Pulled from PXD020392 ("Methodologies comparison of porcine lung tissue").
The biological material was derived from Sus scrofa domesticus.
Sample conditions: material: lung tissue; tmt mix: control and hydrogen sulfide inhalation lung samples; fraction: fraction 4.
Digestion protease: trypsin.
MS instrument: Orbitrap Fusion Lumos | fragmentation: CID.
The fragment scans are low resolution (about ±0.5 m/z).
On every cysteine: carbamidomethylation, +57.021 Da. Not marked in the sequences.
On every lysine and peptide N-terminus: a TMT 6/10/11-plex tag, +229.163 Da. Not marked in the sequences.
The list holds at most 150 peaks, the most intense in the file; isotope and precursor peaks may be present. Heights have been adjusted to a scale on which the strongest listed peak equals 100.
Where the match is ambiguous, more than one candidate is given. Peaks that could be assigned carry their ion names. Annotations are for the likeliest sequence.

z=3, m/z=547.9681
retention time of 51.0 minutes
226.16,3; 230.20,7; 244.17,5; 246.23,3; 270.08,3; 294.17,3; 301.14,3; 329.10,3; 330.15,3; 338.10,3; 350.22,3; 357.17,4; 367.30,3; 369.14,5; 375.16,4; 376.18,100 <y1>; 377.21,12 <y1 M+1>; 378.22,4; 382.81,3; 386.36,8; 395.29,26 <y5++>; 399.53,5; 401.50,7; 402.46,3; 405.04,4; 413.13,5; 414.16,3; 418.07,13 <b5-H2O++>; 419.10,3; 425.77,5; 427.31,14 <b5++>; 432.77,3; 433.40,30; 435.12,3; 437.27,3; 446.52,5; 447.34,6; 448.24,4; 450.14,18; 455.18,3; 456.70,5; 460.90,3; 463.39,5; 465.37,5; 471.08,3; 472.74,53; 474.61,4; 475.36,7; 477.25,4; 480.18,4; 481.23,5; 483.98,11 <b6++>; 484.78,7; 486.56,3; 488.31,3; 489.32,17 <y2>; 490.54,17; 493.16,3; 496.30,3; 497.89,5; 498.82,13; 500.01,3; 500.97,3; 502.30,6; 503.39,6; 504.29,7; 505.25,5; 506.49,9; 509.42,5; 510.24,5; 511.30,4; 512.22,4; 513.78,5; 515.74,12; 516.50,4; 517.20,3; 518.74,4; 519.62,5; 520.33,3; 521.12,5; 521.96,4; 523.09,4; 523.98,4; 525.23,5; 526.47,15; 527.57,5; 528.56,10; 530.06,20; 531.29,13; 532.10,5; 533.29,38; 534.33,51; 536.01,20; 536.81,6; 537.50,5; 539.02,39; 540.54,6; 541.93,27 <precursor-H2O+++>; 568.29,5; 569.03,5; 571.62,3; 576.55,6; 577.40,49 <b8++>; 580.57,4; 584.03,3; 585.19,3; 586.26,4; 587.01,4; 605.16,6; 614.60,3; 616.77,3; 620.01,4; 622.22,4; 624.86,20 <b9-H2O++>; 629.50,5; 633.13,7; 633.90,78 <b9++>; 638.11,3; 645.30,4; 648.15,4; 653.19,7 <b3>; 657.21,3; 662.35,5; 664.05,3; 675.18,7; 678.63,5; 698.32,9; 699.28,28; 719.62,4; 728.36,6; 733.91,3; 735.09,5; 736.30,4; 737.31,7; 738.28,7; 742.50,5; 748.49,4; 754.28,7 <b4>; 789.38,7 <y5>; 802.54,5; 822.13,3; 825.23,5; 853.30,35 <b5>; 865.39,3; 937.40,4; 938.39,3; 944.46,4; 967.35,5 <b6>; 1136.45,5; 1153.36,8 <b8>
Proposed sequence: MYETVNEGLK
Estimated probability: 99%
Formula: C67[13C]8H122N14[15N]2O22S
Calculated mass: 1640.8849 Da
Intensity explained: 33%